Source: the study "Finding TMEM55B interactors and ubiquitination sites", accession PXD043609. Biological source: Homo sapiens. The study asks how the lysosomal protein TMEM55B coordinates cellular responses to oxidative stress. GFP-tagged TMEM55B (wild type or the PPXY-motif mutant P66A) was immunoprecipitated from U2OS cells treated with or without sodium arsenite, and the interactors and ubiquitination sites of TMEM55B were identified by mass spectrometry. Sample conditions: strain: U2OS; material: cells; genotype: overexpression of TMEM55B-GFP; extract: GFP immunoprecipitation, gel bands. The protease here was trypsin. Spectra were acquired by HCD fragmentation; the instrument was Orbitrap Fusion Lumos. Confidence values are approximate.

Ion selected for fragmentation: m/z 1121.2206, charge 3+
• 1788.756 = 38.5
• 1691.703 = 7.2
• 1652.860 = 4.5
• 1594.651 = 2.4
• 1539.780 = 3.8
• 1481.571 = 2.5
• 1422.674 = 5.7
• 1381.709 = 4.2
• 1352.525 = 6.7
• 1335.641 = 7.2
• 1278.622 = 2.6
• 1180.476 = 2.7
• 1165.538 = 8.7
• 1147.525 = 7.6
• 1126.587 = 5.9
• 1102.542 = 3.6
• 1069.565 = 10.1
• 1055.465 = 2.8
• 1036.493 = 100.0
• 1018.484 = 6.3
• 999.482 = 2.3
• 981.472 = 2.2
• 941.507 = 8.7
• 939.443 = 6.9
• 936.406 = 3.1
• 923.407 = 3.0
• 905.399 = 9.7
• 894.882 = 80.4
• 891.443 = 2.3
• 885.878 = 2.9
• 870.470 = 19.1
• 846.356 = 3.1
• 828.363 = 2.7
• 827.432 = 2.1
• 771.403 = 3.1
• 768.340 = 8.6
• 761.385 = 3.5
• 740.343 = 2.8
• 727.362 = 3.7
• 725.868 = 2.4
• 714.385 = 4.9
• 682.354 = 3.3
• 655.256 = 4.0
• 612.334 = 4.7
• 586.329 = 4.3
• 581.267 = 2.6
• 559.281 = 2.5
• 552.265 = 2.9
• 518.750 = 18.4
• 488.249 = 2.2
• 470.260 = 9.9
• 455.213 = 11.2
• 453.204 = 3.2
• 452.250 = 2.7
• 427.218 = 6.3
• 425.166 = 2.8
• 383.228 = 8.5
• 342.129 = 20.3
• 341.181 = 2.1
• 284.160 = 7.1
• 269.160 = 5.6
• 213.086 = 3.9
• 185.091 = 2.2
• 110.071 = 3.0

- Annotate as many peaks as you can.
  269.160 y2 +HI, 612.334 y5 +TEL, 727.362 y6 +D, 939.443 y8 +PD, 1036.493 y9 +P, 518.750 y9 2+, 1165.538 y10 +E, 1278.622 y11 +L, 1335.641 y12 +G, 1422.674 y13 +S, 185.091 b2 +SP, 284.160 b3 +V, 383.228 b4 +V, 470.260 b5 +S, 714.385 b7 +PF, 771.403 b8 +G, 870.470 b9 +V, 941.507 b10 +A, 1069.565 b11 +Q, 1126.587 b12 +G, 1381.709 b15 +PSA, 1539.780 b17 +SA, 1652.860 b18 +L, 1018.484 y9-H2O, 1147.525 y10-H2O, 452.250 b5-H2O, 213.086 internal PD, 425.166 internal PPDD, 655.256 internal PPDDTE, 110.071 imm(H)

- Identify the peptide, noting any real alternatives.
  SPVVSPFGVAQGPSASALSAESGLEPPDDTELHI
Confidence: very high

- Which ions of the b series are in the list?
  b2, b3, b4, b5, b7, b8, b9, b10, b11, b12, b15, b17 and b18.

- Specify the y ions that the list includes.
  y2, y5, y6, y8, y9, y10, y11, y12 and y13.

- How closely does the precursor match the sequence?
  Theoretical m/z = 1121.2193, thus error = +1.1 ppm.